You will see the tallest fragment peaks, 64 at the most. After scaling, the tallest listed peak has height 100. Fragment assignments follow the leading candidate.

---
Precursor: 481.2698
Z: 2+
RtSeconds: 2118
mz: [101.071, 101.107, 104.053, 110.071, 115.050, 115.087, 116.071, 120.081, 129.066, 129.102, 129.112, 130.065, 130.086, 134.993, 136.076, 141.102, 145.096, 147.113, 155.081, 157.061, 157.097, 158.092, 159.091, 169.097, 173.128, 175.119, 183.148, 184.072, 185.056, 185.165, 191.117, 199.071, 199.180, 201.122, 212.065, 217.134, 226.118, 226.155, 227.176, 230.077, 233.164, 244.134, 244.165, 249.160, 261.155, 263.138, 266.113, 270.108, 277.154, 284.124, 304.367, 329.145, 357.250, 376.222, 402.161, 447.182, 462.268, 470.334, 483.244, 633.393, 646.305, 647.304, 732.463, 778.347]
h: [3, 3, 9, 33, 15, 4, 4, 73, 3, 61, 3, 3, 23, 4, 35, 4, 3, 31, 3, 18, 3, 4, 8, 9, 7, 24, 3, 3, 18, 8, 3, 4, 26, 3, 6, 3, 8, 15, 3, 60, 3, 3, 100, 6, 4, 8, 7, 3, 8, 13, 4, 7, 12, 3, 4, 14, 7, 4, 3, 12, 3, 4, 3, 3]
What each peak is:
147.113	y1
244.165	y2
357.250	y3
470.334	y4
633.393	y5
732.463	y6
230.077	b2
329.145	b3
129.102	y1-H2O
130.086	y1-NH3
226.155	y2-H2O
212.065	b2-H2O
376.222	internal-VYL
101.107	Imm-K
136.076	Imm-Y
Sequence: NDVYLLPK (confidence 99%)
Modified residues: none
Calculated mass: 960.5280 Da
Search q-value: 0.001
Measured neutral mass: 960.525 Da
Order not fixed by the main ion series: N1-D2

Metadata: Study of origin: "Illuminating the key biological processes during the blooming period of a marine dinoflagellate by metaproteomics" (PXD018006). Origin (species): Prorocentrum donghaiense. The sample: material: cells (field phytoplankton); setting: coastal sea, dinoflagellate bloom area; extract: tryptic peptides, high-pH reversed-phase fraction. Protease for the digest: trypsin. Instrument: Q Exactive HF, HCD.